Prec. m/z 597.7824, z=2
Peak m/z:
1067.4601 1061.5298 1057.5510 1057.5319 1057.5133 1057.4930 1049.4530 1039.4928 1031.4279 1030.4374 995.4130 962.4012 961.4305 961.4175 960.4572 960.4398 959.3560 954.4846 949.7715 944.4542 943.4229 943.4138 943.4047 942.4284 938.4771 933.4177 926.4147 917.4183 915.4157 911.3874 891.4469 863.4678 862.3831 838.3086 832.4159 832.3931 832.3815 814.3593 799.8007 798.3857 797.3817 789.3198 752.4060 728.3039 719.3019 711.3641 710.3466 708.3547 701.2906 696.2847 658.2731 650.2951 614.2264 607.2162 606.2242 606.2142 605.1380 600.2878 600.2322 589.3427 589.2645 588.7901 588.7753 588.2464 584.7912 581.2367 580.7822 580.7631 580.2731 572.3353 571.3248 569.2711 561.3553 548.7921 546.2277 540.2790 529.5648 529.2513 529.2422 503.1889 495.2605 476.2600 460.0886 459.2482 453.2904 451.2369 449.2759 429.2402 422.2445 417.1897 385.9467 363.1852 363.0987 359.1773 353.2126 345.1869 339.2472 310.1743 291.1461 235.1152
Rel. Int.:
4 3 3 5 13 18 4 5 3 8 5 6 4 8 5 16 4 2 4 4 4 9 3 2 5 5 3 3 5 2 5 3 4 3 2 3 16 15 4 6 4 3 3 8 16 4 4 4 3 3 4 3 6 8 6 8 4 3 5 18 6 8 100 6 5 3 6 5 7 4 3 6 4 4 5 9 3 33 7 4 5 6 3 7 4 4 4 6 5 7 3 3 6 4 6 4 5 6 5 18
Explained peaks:
| m/z | ion |
|---|---|
| 363.1852 | y3 |
| 606.2142 | y4 |
| 719.3019 | y5 |
| 960.4398 | y7 |
| 1057.4930 | y8 |
| 529.2513 | y8 2+ |
| 235.1152 | b2 |
| 476.2600 | b4 |
| 589.3427 | b5 |
| 832.3815 | b6 |
| 961.4175 | b7 |
| 701.2906 | y5-H2O |
| 942.4284 | y7-H2O |
| 943.4138 | y7-NH3 |
| 1039.4928 | y8-H2O |
| 571.3248 | b5-H2O |
| 814.3593 | b6-H2O |
| 943.4047 | b7-H2O |
| 1030.4374 | b8-H2O |
| 1031.4279 | b8-NH3 |
| 933.4177 | a7 |
| 548.7921 | precursor-H3PO4 2+ |
| 588.7753 | precursor-H2O 2+ |
| 589.2645 | precursor-NH3 2+ |
Interpretation: HPQLLY[Phospho]ESK
Conf.: confident, 99%
Runners-up: n/a
Modified residues: phosphorylation on Y6
Molecular formula: C51H80N13O18P
Error: +1.7 ppm
Backbone bonds with an ion: 6 of 8
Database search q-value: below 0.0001
Order not shown by the fragments: Q3-L4, S8-K9

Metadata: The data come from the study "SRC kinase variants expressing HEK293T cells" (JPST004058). Taxonomy: Homo sapiens. Experimental condition: strain: HEK293T; material: cell lysate; extract: TiO2 phosphopeptide enrichment. Enzyme: trypsin.